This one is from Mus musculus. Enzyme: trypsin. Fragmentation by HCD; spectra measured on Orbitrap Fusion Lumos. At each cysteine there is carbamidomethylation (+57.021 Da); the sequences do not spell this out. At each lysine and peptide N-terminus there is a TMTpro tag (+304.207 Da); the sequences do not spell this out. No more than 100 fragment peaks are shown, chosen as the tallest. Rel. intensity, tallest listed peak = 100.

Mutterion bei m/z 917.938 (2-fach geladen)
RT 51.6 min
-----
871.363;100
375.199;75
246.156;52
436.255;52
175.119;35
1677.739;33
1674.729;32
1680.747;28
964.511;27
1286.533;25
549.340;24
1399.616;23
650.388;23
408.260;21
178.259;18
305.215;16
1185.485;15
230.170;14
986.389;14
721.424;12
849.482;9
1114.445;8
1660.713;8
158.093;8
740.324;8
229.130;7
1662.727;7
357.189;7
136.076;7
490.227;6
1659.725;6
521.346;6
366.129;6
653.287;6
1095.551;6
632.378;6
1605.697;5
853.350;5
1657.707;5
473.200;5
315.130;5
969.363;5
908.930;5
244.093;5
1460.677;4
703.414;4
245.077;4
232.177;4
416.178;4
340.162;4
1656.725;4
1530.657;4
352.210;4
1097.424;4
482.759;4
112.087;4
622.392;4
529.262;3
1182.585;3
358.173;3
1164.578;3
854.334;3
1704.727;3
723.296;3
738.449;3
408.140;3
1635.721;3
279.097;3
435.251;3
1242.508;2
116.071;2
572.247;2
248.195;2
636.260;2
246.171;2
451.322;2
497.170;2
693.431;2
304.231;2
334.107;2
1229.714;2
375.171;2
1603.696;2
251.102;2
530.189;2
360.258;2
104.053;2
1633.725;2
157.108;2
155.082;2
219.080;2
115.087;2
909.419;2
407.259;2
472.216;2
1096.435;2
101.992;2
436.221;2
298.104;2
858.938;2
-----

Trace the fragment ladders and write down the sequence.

Precursor record: m/z 917.938 | charge 2+ | neutral mass 1833.861 Da.

y ions, from the C-terminus, starting at water plus a proton (19.018):
y1 175.119: +156.101 = R
y2 246.156: +71.037 = A
y3 375.199: +129.043 = E
y4 490.227: +115.028 = D
y5 653.287: +163.060 = Y
y6 740.324: +87.037 = S
y7 871.363: +131.039 = M
y8 986.389: +115.026 = D
y9 1114.445: +128.056 = Q
y10 1185.485: +71.040 = A
y11 1286.533: +101.048 = T
y12 1399.616: +113.083 = L/I
The whole peptide (MH+) lies 435.25 above the last y ion, matching M with the terminal +304.21

b ladder as read from the N-terminus, with a proton (1.007) as the base:
b1 436.255: +435.248 = M with the terminal +304.21
b2 549.340: +113.085 = L/I
b3 650.388: +101.048 = T
b4 721.424: +71.036 = A
b5 849.482: +128.058 = Q
b6 964.511: +115.029 = D
b7 1095.551: +131.040 = M
b8 1182.585: +87.034 = S
b10 1460.677: +278.092 = possibly D + Y, or F + M, or M + M(+15.99)
The gap from the last b ion to the whole peptide (MH+, less water) is 356.18, which corresponds to a stretch that the mass alone does not identify

The peptide assignment is MLTAQDMSYDEAR, for which the calculated mass is 1833.856 Da. Note that the steps do not separate L from I.

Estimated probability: 99%
Fragment annotation:
y1	175.119
y2	246.156
y3	375.199
y4	490.227
y5	653.287
y6	740.324
y7	871.363
y8	986.389
y9	1114.445
y10	1185.485
y11	1286.533
y12	1399.616
b1	436.255
b2	549.340
b3	650.388
b4	721.424
b5	849.482
b6	964.511
b7	1095.551
b8	1182.585
b10	1460.677
y1-H2O	157.108
y1-NH3	158.093
y2-NH3	229.130
y3-H2O	357.189
y3-NH3	358.173
y4-H2O	472.216
y4-NH3	473.200
y5-NH3	636.260
y6-NH3	723.296
y7-H2O	853.350
y7-NH3	854.334
y8-NH3	969.363
y9-H2O	1096.435
y9-NH3	1097.424
b3-H2O	632.378
b4-H2O	703.414
b8-H2O	1164.578
a1	408.260
a2	521.346
a3	622.392
a4	693.431
p-H2O++	908.930
p-NH3++	909.419
internal MS	219.080
internal QD	244.093
internal DE	245.077
internal SY	251.102
internal YD	279.097
internal AQD	315.130
internal DMS	334.107
internal SYD	366.129
internal YDE	408.140
internal TAQD	416.178
internal DMSY	497.170
immonium M	104.053
immonium R-NH3	112.087
immonium Y	136.076
tag ion	305.215